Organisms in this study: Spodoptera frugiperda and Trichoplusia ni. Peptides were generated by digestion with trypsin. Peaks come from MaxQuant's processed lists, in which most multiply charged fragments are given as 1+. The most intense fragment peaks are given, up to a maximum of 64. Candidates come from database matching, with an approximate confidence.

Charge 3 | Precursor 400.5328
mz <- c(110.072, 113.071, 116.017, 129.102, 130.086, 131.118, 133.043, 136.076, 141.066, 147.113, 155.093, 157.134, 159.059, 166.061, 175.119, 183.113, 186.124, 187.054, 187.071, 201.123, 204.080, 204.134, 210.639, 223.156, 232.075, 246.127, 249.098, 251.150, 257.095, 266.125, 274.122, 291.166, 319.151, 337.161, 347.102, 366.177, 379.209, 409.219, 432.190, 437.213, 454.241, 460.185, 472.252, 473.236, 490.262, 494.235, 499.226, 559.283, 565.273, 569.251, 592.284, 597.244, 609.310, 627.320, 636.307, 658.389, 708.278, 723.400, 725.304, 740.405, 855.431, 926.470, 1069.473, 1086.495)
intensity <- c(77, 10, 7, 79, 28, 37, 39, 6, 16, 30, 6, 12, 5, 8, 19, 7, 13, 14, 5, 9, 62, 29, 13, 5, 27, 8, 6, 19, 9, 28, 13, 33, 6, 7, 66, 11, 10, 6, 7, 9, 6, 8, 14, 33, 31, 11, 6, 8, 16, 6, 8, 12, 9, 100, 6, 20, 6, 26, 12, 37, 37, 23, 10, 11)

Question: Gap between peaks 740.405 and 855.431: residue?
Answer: The difference is 115.026, which corresponds to aspartate (D), residue mass 115.027.

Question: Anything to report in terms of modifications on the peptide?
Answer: Yes, as follows: carbamidomethylation on C2.

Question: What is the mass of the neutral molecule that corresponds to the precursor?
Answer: 1198.577 Da, calculated as (m/z − 1.00728) × 3.

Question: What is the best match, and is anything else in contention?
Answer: IC(+57.02)ADIHQASGK
Posterior probability: 99%

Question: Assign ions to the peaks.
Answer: 110.072 is imm(H), 129.102 is y1-H2O+, 130.086 is y1-NH3+, 133.043 is imm(C(cam)), 147.113 is y1+, 186.124 is y2-H2O+, 187.071 is int. AD, 204.080 is int. C(+57.02)A-CO, 204.134 is y2+, 223.156 is int. IH-CO, 232.075 is int. C(+57.02)A, 246.127 is a2+, 251.150 is int. IH, 266.125 is int. HQ, 274.122 is b2+, 291.166 is y3+, 337.161 is int. HQA, 347.102 is int. C(+57.02)AD, 366.177 is int. DIH, 379.209 is int. IHQ, 432.190 is a4+, 437.213 is int. ADIH, 460.185 is b4+, 472.252 is y5-H2O+, 473.236 is y5-NH3+, 490.262 is y5+, 494.235 is int. DIHQ, 609.310 is y6-H2O+, 627.320 is y6+, 740.405 is y7+, 855.431 is y8+, 926.470 is y9+, 1069.473 is y10-NH3+, 1086.495 is y10+

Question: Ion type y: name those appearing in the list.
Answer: y1, y2, y3, y5, y6, y7, y8, y9 and y10.